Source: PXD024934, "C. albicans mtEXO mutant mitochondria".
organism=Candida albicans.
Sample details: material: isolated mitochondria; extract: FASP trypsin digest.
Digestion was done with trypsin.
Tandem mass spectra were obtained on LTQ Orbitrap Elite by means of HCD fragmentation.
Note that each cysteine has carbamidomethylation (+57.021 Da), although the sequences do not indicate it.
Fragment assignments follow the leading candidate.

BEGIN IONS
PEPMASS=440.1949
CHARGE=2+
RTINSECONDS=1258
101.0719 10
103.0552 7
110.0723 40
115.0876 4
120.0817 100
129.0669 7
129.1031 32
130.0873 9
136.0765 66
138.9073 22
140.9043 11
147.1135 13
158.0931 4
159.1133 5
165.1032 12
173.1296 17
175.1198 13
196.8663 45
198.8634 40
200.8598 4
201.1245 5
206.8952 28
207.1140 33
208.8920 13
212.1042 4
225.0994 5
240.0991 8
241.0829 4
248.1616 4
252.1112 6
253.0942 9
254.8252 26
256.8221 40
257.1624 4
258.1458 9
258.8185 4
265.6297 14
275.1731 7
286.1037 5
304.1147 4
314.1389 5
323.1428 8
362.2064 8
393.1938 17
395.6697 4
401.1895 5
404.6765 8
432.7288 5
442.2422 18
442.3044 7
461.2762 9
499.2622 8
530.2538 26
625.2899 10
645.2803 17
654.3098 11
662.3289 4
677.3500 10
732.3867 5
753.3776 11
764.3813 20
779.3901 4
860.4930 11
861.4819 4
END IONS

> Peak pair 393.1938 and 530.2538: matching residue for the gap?
The residue matching the gap of 137.0600 is histidine (H), residue mass 137.0589.

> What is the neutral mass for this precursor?
Applying (m/z − 1.00728) × 2 yields 878.375 Da.

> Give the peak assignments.
110.0723: imm H; 136.0765: imm Y; 158.0931: y1-NH3; 175.1198: y1; 207.1140: a2; 265.6297: y4²⁺; 314.1389: y5-H2O²⁺; 323.1428: y5²⁺; 393.1938: y3; 395.6697: y6-H2O²⁺; 404.6765: y6²⁺; 530.2538: y4; 645.2803: y5

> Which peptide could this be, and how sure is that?
AYDHSMR [98%]

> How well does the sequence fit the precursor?
The m/z should be 440.1925 in theory, so the error is +5.4 ppm.

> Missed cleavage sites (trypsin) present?
No missed cleavages.

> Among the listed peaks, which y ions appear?
y1, y3, y4, y5 and y6.